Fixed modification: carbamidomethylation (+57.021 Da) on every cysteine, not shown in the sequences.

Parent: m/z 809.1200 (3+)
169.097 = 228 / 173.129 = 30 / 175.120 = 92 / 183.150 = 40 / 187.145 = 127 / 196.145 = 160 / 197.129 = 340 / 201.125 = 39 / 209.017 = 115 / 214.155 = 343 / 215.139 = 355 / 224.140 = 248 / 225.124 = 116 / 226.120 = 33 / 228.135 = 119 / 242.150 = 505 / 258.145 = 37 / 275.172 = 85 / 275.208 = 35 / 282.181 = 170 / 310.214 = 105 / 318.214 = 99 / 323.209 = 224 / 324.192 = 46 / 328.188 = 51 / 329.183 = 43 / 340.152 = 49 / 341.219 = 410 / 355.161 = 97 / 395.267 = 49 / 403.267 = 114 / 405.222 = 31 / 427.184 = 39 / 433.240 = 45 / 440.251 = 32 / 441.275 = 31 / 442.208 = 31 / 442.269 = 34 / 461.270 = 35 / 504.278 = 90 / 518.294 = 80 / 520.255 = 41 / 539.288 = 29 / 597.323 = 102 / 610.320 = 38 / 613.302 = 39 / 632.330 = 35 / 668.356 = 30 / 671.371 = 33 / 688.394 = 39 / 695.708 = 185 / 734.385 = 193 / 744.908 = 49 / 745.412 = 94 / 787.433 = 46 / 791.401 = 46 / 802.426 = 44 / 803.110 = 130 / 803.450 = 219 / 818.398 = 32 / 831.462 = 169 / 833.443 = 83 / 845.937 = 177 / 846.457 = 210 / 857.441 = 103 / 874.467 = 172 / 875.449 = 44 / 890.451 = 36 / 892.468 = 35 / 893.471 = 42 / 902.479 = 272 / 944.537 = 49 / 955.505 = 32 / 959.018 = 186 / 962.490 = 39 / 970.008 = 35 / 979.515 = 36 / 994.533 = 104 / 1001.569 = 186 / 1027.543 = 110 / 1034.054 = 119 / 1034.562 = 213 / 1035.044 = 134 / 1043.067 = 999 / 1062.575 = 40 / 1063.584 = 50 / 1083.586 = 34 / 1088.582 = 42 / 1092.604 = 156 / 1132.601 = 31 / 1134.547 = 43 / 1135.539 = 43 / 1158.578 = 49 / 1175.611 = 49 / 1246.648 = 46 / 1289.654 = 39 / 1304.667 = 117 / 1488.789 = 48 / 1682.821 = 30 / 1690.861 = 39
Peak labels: y19++ (1043.067), b2 (242.150), b3 (341.219), int(TL) (215.139), a2 (214.155), int(VP) (197.129), y16++ (902.479), b2-H2O (224.140), int(PA) (169.097), b3-H2O (323.209), p-NH3+++ (803.450), y19-NH3++ (1034.562), y7 (846.457), y17++ (959.018), y19+++ (695.708), y15++ (845.937), int(PAI) (282.181), y20++ (1092.604), p-H2O+++ (803.110), int(TL-CO) (187.145), y19-H2O++ (1034.054), int(LN) (228.135), y11 (1304.667), b2-NH3 (225.124), y3 (403.267), int(LVP) (310.214), y18++ (994.533), int(PAILSD) (597.323), y6 (745.412), y2 (275.172), y4 (518.294), int(PAIL) (395.267), y13++ (744.908), y13 (1488.789), b3-NH3 (324.192), y14++ (802.426), int(TLN) (329.183), y16-H2O++ (893.471), y15 (1690.861), int(LS) (201.125), y2-NH3 (258.145), y5 (632.330), y20-H2O++ (1083.586), int(LS-CO) (173.129)
Possible sequences:
1) QLVPAILSDALSENKTLNDKQK | 0.99
PTMs: none | Chemical formula: C105H181N29O36 | Precursor error: +6.5 ppm | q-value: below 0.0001 | Precursor neutral mass: 2424.338 Da | Order not shown by the fragments: Q1-L2, A10-L11, S12-K15, Q21-K22

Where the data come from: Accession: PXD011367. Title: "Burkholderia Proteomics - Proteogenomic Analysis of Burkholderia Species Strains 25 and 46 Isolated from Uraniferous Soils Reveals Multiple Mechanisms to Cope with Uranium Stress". Biological source: Burkholderia sp. H5.7(2011). Recorded for this sample: strain: SRS-46; genome: SAMN08567954; material: cells; treatment: uranyl nitrate; dose: 1000 µM uranium; time: 1 day; medium: 4 M medium with 0.04% yeast extract. enzyme=trypsin. Instrument = Q Exactive.